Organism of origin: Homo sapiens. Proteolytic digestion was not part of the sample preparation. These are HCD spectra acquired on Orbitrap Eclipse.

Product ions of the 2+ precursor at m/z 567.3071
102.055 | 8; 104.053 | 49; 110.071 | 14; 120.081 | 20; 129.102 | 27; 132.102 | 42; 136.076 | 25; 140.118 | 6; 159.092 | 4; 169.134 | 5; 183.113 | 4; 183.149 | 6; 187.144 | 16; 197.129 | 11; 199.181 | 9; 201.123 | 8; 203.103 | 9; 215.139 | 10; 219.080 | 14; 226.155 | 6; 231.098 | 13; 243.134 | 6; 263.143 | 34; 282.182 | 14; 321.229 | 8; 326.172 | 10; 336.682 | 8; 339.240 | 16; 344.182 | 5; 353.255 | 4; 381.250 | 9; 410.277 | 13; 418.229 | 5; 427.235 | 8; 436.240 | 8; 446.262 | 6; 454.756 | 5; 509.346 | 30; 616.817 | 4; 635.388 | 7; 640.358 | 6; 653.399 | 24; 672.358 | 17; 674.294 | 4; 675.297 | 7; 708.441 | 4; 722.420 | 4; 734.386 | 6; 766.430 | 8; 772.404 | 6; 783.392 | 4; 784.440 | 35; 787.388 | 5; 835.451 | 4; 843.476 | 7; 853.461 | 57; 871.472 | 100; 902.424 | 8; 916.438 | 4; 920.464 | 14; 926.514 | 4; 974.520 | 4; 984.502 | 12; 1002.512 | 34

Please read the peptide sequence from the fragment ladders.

For the precursor at m/z 567.3071 in charge state 2+, the neutral mass is 1132.600 Da.

b ladder (N-terminus first), start = proton (1.007):
b2 226.155: +225.148 = a gap consistent with K + P
b3 339.240: +113.085 = L/I
b4 410.277: +71.037 = A
b5 509.346: +99.069 = V
b7 653.399: +144.053 = a gap consistent with G + S
b8 784.440: +131.041 = M
b9 871.472: +87.032 = S
b10 1002.512: +131.040 = M
Between the last b ion and the whole peptide (MH+ - H2O): 113.08 = L/I

Together the steps give (225.148 Da)LAV(144.053 Da)MSML, with each open stretch written as its mass. L = Leu or Ile.

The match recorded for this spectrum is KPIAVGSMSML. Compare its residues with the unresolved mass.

The gap of 225.148 is KP, calculated 225.148.
The gap of 144.053 is GS, calculated 144.053.
Calculated mass 1132.598 Da; observed 1132.600 Da.

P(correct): 99%
Ion assignments: 132.102 y(1); 263.143 y(2); 226.155 b(2); 339.240 b(3); 410.277 b(4); 509.346 b(5); 653.399 b(7); 784.440 b(8); 871.472 b(9); 436.240 b(9) 2+; 1002.512 b(10); 321.229 b(3)-H2O; 635.388 b(7)-H2O; 766.430 b(8)-H2O; 853.461 b(9)-H2O; 427.235 b(9)-H2O 2+; 984.502 b(10)-H2O; 843.476 a(9); 974.520 a(10); 219.080 int(SM); 282.182 int(PIA); 381.250 int(PIAV); 104.053 Imm-M